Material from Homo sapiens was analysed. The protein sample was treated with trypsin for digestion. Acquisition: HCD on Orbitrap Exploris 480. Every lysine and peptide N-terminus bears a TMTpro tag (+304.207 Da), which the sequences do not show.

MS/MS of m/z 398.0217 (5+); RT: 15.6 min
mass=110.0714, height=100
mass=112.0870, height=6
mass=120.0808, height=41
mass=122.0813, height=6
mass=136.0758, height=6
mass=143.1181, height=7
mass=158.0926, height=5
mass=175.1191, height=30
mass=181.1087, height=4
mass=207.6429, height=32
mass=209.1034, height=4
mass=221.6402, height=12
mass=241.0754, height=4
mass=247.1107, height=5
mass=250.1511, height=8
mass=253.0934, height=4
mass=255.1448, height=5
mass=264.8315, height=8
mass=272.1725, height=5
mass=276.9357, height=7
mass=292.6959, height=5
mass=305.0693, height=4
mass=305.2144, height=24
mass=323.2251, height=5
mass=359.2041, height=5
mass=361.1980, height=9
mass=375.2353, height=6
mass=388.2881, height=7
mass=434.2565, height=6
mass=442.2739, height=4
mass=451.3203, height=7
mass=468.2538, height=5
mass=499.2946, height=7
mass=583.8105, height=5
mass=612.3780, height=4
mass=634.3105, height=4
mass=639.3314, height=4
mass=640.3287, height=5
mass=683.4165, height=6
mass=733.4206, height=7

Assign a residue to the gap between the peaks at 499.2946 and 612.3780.
The gap amounts to 113.0834; the matching residue is leucine or isoleucine (L/I) at residue mass 113.0841.

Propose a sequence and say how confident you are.
HGLAHDEMKSPR
Estimated probability: 99%

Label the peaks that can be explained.
110.0714 immonium H | 175.1191 y1 | 305.2144 intact tag | 221.6402 b1++ | 250.1511 b2++ | 499.2946 b2 | 683.4165 b4 | 112.0870 immonium R-NH3 | 583.8105 y7++ | 158.0926 y1-NH3 | 272.1725 y2 | 468.2538 b6++ | 255.1448 y2-NH3 | 359.2041 y3 | 209.1034 internal AH | 253.0934 internal HD | 181.1087 internal AH-CO | 442.2739 b1 | 612.3780 b3

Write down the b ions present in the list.
b1, b2, b3, b4 and b6.

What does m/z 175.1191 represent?
Ion y1 is the peak at m/z 175.1191: the last residue (R), charge 1+.

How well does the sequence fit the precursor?
Referenced to the computed m/z of 398.0225, the error is -2.1 ppm.

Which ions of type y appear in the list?
y1, y2, y3 and y7.